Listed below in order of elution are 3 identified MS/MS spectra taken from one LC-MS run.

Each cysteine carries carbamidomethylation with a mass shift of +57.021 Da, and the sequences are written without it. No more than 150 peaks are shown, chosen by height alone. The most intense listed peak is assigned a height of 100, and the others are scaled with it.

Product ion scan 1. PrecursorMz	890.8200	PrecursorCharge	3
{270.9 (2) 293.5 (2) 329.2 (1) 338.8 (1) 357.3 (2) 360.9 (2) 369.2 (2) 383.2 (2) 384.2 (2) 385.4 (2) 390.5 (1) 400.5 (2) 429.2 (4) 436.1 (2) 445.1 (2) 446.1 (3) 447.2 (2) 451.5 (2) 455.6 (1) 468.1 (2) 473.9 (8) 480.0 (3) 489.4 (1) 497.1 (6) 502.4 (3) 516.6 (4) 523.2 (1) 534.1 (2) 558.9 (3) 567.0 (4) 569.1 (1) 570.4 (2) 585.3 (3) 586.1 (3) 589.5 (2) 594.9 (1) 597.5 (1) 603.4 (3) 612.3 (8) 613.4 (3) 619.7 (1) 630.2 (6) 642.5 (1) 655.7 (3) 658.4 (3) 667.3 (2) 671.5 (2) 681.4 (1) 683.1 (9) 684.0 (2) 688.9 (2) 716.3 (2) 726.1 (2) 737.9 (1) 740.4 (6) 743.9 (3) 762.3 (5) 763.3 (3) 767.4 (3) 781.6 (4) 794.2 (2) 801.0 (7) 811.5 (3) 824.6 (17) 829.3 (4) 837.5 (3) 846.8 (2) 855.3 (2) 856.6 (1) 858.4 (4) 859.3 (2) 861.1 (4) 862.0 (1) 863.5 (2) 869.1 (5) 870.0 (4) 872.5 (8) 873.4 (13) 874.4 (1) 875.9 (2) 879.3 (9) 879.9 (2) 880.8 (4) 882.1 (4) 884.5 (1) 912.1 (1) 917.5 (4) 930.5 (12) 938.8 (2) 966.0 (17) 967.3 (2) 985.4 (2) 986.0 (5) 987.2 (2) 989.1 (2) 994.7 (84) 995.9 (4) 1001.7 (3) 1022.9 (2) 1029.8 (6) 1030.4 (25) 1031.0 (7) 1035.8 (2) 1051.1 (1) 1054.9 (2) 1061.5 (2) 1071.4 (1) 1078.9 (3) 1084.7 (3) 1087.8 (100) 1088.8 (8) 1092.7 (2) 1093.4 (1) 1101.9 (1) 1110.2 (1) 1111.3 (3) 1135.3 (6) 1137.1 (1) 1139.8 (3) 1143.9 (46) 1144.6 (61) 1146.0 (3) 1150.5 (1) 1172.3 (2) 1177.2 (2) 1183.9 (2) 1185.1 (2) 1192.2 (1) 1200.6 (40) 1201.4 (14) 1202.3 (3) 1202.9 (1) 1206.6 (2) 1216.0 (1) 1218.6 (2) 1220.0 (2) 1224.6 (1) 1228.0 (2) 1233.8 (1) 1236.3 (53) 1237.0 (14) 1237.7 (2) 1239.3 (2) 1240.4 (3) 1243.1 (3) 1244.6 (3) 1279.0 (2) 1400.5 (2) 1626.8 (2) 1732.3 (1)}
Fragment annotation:
y16++	837.5
y18++	930.5
y19++	966.0
y20++	994.7
y21++	1030.4
y22++	1087.8
y23++	1144.6
y24++	1200.6
y25++	1236.3
y25+++	824.6
b5	497.1
b6	612.3
b7	683.1
b8	740.4
b6 M+1	613.4
b7 M+1	684.0
Top candidate: AQALLDAGADAIVIDTAHGHSAGVIRK [0.99]
Backbone bonds with an ion: 9 of 26; Order not fixed by the main ion series: A1-Q2, D10-A11, I12-K27

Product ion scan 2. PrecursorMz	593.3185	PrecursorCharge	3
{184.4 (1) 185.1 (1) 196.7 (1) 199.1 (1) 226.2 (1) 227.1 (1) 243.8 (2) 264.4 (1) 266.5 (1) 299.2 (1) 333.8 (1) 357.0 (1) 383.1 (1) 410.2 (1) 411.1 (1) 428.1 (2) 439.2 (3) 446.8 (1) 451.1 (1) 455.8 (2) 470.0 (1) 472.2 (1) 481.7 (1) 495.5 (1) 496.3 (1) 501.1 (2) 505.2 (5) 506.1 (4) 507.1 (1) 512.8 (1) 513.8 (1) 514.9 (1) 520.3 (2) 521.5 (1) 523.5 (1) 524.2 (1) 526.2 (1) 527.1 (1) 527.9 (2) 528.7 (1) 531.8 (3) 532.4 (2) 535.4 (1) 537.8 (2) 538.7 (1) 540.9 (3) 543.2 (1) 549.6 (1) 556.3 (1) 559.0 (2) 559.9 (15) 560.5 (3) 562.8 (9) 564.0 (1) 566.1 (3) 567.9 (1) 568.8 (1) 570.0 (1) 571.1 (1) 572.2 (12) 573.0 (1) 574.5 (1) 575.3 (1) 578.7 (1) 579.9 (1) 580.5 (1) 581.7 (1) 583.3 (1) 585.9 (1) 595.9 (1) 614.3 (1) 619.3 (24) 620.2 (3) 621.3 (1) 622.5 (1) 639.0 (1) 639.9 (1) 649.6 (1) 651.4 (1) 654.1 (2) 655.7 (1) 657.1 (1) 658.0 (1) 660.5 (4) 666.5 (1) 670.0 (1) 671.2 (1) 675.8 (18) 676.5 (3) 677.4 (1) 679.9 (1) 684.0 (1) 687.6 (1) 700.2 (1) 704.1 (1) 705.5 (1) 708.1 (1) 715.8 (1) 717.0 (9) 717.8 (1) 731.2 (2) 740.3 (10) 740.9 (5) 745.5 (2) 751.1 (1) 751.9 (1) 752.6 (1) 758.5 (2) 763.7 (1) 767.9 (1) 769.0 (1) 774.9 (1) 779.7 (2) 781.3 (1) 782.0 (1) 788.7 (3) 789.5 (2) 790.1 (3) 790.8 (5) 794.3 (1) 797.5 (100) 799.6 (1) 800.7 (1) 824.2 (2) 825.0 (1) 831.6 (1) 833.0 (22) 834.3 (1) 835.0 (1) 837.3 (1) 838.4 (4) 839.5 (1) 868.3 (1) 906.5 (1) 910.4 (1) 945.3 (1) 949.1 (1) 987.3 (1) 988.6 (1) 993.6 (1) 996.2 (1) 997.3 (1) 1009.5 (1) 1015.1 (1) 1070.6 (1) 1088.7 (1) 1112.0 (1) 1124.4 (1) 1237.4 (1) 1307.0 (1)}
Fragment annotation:
y3	439.2
y8++	505.2
y9++	562.8
y10++	619.3
y11++	675.8
y12++	740.3
y13++	797.5
y14++	833.0
Top candidate: LANELLDVEDKVYTR [0.99]
Backbone bonds with an ion: 8 of 14; Order not fixed by the main ion series: V8-V12, Y13-R15

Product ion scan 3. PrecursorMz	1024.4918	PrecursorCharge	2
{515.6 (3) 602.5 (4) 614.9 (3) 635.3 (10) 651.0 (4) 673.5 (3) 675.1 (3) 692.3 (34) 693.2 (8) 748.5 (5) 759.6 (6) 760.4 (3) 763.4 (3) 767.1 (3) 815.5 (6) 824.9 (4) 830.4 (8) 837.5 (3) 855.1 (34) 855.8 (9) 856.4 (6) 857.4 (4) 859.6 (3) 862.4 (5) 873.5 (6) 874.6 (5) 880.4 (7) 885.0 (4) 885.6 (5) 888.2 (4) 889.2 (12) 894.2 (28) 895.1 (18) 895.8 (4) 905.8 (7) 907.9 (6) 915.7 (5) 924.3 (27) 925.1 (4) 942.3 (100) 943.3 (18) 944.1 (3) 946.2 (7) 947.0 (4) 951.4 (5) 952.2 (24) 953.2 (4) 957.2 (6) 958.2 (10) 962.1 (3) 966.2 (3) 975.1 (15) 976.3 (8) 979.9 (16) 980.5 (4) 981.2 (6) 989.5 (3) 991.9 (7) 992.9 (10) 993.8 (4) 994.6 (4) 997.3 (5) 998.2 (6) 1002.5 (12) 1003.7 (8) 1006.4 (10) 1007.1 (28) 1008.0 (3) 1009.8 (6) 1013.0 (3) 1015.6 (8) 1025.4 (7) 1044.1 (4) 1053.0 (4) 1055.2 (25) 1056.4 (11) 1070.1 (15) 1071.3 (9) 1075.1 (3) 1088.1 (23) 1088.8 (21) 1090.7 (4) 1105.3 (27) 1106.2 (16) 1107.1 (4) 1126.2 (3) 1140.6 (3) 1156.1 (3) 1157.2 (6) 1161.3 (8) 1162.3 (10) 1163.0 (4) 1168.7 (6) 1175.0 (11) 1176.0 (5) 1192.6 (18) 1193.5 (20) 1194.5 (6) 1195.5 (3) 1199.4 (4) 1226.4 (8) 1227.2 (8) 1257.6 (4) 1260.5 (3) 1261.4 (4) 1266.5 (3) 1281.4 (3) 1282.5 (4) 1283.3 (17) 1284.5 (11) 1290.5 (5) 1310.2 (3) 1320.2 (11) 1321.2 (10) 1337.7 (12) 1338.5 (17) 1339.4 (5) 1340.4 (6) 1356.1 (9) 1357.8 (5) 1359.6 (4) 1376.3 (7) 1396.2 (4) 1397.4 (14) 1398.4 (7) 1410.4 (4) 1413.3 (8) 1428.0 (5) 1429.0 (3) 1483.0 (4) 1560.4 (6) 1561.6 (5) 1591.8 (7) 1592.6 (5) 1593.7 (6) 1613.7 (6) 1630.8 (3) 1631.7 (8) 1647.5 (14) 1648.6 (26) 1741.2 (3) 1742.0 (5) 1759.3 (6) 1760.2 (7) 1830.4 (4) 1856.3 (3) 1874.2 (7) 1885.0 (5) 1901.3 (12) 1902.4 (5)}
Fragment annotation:
y6	635.3
y7	692.3
y8	855.1
y9	942.3
y10	1055.2
y12	1283.3
y13	1397.4
y14	1560.4
y15	1647.5
b6	651.0
b11	1193.5
b13	1413.3
y18-H2O++	979.9
b9-H2O	975.1
b12-H2O	1338.5
y17++ or y9-H2O	924.3
y7 M+1	693.2
y9 M+1	943.3
b11 M+1	1194.5
y13 M+1	1398.4
y14 M+1	1561.6
Top candidate: AETVSYNDLLSYGSMQAAK [0.99]
Backbone bonds with an ion: 9 of 18; Order not fixed by the main ion series: A1-V4, D8-L9, S14-K19

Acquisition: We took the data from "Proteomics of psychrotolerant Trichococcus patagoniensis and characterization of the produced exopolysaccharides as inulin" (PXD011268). The analysed material came from Trichococcus patagoniensis. Cells lysed by French press; 40 µg protein run briefly on SDS gel, Coomassie stained, reduced and carbamidomethylated, cut into 4 slices, in-gel trypsin digestion; nanoLC–LTQ-Orbitrap XL MS/MS. Sample conditions: strain: DSM 18806T; material: cells; treatment: growth at 30 °C; extract: French press lysate, in-gel tryptic digest; fraction: gel slice b. Protease used: trypsin. Fragmentation was carried out by CID. Fragment tolerance: 0.5 m/z.